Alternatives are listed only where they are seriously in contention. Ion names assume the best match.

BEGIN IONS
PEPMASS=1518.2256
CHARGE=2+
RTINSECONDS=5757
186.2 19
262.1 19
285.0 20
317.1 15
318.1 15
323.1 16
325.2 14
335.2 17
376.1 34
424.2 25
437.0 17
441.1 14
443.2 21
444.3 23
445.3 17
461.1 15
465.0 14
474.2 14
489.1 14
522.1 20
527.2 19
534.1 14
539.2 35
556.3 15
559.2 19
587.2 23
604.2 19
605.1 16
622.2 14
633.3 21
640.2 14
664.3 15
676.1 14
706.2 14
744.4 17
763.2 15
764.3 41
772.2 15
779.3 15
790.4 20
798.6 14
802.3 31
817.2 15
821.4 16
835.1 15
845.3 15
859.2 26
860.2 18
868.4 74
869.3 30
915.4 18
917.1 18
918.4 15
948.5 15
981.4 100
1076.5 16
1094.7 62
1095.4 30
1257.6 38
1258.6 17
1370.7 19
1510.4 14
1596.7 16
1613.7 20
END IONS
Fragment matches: 424.2 = y3 +NYK, 539.2 = y4 +D, 868.4 = y7 +SNQ, 981.4 = y8 +L, 1094.7 = y9 +L, 1257.6 = y10 +Y, 1370.7 = y11 +I, 1613.7 = y13 +EN, 262.1 = b3 +GFG, 376.1 = b4 +N, 489.1 = b5 +I, 604.2 = b6 +D, 790.4 = b8 +GE, 763.2 = y6-18, 764.3 = y6-17, 1076.5 = y9-18, 1596.7 = y13-17, 587.2 = b6-17, 461.1 = a5, 633.3 = a7, 869.3 = y7 isotope, 1258.6 = y10 isotope
Putative peptide: GFGNIDGEYWLGLENIYLLSNQDNYK
Match confidence: very high
Modified residues: none | Precursor error: +0.6 ppm | Matched intensity: 49% | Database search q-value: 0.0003

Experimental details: Protein digestion was performed with trypsin. Note that fragmentation was by HCD. Fragment masses are of low resolution, good to about 0.5 m/z.